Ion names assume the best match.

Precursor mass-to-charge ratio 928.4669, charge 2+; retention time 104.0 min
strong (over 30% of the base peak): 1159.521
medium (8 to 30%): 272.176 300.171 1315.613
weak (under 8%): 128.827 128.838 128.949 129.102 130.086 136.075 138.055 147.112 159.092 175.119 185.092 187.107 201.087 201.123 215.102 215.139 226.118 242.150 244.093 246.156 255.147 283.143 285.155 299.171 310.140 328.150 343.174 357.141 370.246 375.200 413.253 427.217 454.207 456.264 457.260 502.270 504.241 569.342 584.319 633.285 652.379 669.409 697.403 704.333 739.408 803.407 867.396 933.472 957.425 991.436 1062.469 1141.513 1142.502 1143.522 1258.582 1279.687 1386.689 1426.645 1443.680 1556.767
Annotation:
175.12,y1 +R
246.16,y2 +A
375.20,y3 +E
504.24,y4 +E
633.29,y5 +E
991.44,y9
1062.47,y10 +A
1159.52,y11 +P
1258.58,y12 +V
1315.61,y13 +G
1443.68,y14 +Q
1556.77,y15 +L
300.17,b2 +WL
413.25,b3 +L
697.40,b6 +QGV
1141.51,y11-H2O
1142.50,y11-NH3
1426.65,y14-NH3
272.18,a2
669.41,a6
201.09,AE internal
226.12,PAG internal
242.15,LQ internal
285.16,QGV internal
299.17,LQG internal
159.09,imm(W)
Candidate peptides:
1. WLLQGVPAGTAEEEEAR 99%
Formula: C81H126N22O28
Monoisotopic mass: 1854.9112 Da
Error: +4.3 ppm
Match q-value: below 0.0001
From protein: PALM2-AKAP2 fusion protein (Pakap, O54931)
Protein positions: 50-66
Protein's organism: Mus musculus
Measured neutral mass: 1854.919 Da
Order not fixed by the main ion series: W1-L2, G9-E12

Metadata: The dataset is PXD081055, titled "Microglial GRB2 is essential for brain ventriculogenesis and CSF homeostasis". This sample is of Mus musculus origin. Digestion: trypsin. Measured on Q Exactive Plus (HCD).